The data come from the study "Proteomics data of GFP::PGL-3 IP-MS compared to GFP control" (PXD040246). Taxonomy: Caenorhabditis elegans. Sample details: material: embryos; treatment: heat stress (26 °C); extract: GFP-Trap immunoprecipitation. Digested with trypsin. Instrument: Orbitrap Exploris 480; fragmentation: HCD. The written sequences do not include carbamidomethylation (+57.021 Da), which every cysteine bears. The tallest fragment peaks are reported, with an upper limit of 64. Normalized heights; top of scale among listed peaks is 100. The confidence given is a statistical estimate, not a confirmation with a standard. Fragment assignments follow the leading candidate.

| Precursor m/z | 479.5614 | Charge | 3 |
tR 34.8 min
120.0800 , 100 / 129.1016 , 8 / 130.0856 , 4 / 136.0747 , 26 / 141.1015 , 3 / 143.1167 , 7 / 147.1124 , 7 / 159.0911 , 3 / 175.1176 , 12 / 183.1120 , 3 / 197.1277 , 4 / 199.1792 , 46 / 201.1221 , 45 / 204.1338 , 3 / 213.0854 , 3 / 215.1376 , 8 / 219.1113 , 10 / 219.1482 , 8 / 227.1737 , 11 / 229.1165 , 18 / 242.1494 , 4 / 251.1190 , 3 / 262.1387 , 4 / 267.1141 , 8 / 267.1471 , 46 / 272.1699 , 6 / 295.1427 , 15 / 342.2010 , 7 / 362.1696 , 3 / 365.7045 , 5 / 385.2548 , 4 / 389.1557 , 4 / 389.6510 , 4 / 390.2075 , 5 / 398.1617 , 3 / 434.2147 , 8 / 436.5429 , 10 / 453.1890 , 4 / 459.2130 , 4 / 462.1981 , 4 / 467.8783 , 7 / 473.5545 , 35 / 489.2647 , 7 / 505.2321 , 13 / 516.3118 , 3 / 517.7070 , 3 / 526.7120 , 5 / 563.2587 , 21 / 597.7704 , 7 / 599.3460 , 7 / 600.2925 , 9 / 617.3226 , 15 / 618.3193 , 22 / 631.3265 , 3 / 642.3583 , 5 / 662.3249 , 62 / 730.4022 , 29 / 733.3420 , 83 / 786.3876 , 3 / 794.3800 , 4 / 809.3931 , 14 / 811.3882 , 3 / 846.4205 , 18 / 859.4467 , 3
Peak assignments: 175.1176 = y1 +R; 272.1699 = y2 +P; 385.2548 = y3 +I; 398.1617 = y6++ +D[Cation:Ca]QE; 462.1981 = y7++ +Q; 597.7704 = y10++ +GLT; 436.5429 = y11+++ +L; 642.3583 = b6; 389.1557 = y6-H2O++; 389.6510 = y6-NH3++; 453.1890 = y7-H2O++; 215.1376 = a2; 473.5545 = prec-H2O+++
Best match: ELGLTQDQEIPR plus a calcium ion in place of two protons (+37.947 Da), site not determined (35%)